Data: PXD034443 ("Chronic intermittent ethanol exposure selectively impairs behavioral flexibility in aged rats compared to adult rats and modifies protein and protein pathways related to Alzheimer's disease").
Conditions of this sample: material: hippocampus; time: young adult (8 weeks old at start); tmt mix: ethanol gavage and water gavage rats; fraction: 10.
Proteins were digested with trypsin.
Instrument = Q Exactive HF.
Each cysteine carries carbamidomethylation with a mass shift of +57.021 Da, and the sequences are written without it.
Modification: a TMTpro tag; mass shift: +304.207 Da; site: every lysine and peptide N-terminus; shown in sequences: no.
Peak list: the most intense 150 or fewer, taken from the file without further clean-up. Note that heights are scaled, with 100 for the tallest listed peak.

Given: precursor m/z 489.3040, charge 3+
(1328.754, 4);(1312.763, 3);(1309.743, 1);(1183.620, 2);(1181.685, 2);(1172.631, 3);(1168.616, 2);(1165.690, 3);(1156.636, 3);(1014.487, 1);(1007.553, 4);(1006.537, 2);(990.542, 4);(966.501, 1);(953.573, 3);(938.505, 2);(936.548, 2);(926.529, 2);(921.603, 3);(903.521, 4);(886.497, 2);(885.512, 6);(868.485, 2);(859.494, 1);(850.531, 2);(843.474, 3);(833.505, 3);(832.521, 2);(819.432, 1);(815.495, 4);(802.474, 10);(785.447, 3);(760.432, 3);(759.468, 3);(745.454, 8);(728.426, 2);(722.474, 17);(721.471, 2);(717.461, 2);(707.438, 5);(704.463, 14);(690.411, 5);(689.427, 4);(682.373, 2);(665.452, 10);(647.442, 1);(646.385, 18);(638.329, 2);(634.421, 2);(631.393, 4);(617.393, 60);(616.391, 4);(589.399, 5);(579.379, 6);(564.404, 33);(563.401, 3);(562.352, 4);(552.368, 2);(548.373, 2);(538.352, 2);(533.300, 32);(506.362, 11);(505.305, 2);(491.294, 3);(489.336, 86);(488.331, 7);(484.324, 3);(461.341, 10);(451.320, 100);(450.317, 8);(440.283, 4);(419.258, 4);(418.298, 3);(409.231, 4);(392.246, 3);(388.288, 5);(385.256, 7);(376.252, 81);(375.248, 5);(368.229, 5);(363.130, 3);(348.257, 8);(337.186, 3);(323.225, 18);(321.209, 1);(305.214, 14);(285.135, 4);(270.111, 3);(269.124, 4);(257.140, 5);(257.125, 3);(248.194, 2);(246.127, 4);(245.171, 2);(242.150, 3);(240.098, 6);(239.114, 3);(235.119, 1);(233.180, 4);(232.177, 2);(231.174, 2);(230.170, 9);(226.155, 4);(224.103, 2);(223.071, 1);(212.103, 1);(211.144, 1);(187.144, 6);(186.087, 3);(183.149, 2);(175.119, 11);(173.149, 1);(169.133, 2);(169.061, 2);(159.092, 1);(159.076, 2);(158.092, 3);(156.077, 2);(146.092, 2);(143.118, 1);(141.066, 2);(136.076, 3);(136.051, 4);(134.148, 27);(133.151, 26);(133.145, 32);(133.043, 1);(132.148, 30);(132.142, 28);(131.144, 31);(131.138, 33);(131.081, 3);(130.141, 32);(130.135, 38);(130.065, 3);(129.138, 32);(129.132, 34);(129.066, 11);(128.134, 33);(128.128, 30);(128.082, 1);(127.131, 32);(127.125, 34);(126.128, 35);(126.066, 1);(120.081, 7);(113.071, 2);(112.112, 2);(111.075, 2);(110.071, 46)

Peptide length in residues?
A total of 7 residues.

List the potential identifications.
NNLIQQK (very strong)

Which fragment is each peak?
reporter	126.128
reporter	127.125
reporter	127.131
reporter	128.128
reporter	128.134
reporter	129.132
reporter	129.138
reporter	130.135
reporter	130.141
reporter	131.138
reporter	131.144
reporter	132.142
reporter	132.148
reporter	133.145
reporter	133.151
reporter	134.148
cleaved tag	305.214
b1	419.258
y1	451.320
a2	505.305
b2	533.300
y2-NH3	562.352
y2	579.379
b3	646.385
y3-H2O	689.427
y3-NH3	690.411
y3	707.438
b4	759.468